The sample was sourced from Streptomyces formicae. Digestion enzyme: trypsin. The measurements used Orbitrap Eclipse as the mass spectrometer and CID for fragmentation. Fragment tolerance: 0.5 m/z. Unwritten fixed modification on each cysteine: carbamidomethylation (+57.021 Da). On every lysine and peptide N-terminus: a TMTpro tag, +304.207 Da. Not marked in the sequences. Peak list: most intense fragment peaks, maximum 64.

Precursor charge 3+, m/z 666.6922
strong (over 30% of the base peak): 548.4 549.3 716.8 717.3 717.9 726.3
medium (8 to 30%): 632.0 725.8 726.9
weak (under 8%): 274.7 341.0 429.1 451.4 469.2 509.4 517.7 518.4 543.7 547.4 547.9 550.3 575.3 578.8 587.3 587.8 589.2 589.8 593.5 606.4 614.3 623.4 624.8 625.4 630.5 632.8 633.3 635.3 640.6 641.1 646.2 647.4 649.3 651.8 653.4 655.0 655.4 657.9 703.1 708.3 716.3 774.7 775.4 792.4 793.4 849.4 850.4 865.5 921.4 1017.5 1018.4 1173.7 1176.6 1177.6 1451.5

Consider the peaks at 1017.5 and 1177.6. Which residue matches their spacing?
The residue matching the gap of 160.1 is cysteine (C) with carbamidomethylation, residue mass 160.0.

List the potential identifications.
DQPFGPACSSVPK
Conf.: 99%

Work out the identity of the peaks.
451.4: y1; 509.4: b7 2+; 548.4: y2 or b2; 589.2: b8 2+; 630.5: y3-NH3; 632.8: b9 2+; 716.8: b11-H2O 2+ or y11-H2O 2+; 725.8: b11 2+ or y11 2+; 792.4: b4; 849.4: b5; 1017.5: b7; 1177.6: b8